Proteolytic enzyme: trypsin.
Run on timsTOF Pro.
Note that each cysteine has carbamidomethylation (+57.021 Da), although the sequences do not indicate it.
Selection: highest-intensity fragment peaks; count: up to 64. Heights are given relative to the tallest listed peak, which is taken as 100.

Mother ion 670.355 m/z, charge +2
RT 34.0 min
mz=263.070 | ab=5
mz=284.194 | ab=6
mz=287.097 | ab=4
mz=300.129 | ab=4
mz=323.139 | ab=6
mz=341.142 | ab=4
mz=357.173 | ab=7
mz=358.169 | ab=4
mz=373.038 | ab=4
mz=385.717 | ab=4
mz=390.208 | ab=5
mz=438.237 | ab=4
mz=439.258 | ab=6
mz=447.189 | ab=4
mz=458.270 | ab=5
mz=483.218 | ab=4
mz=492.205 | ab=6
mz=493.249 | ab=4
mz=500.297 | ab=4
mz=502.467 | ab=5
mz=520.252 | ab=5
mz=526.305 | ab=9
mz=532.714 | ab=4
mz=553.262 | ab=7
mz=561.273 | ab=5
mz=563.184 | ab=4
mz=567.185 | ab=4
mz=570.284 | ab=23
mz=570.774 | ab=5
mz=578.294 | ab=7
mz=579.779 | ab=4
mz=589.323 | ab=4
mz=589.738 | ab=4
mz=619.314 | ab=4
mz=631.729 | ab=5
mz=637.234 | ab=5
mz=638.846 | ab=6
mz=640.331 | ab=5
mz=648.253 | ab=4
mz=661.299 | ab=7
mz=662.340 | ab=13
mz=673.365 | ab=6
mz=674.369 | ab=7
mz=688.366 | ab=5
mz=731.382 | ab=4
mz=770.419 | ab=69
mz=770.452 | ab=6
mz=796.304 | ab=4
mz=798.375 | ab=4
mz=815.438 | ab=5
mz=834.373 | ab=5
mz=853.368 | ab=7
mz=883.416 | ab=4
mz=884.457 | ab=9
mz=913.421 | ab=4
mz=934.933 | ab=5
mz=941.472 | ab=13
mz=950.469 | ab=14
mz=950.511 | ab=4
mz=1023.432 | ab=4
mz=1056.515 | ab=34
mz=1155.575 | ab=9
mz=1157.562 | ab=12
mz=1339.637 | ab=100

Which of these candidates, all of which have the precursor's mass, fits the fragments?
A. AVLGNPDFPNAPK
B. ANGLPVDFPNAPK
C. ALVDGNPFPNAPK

C: ALVDGNPFPNAPK. Per candidate, the matched b and y ions number 4 for A, 2 for B and 11 for C.

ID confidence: almost certain
Fragment annotation:
| m/z | ion |
|---|---|
| 526.305 | y5 |
| 673.365 | y6 |
| 770.419 | y7 |
| 385.717 | y7²⁺ |
| 884.457 | y8 |
| 941.472 | y9 |
| 1056.515 | y10 |
| 1155.575 | y11 |
| 578.294 | y11²⁺ |
| 284.194 | b3 |
| 570.284 | b6 |
| 520.252 | y10-NH3²⁺ |
| 438.237 | b5-H2O |
| 553.262 | b6-NH3 |
| 287.097 | int. DGN |